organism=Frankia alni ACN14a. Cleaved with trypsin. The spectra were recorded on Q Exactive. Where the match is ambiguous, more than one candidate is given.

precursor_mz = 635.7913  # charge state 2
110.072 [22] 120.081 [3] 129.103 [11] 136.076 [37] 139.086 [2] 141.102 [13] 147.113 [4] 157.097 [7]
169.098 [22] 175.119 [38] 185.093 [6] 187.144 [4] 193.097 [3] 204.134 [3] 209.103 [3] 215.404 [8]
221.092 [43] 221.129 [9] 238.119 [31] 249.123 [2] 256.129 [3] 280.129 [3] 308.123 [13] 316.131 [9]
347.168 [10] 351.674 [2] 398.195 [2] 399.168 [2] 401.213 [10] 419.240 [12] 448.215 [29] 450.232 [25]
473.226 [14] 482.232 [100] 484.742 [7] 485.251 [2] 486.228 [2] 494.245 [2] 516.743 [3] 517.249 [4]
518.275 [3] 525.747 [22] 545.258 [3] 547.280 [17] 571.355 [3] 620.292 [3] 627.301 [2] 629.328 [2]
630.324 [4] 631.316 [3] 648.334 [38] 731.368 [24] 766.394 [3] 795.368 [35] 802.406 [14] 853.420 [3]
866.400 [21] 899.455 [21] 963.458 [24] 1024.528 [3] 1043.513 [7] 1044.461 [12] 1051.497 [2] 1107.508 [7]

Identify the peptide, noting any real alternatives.
YGSPAM(ox)TVTGDR 0.99

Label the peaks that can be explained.
175.119 y1
347.168 y3
448.215 y4
547.280 y5
648.334 y6
795.368 y7
866.400 y8
963.458 y9
482.232 y9^2+
525.747 y10^2+
1107.508 y11
221.092 b2
308.123 b3
630.324 y6-18
731.368 y7-64
802.406 y8-64
899.455 y9-64
450.232 y9-64^2+
473.226 y9-18^2+
516.743 y10-18^2+
1043.513 y11-64
545.258 y11-18^2+
193.097 a2
280.129 a3
141.102 int. PA-28
157.097 int. SP-28
169.098 int. PA
185.093 int. SP
238.119 int. SPA-18
256.129 int. SPA
316.131 int. PAM(ox)
136.076 immonium Y
517.249 y10-18^2+ isotope

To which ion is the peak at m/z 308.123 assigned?
The peak at m/z 308.123 belongs to b3, i.e. the first 3 residues (YGS), charge 1+.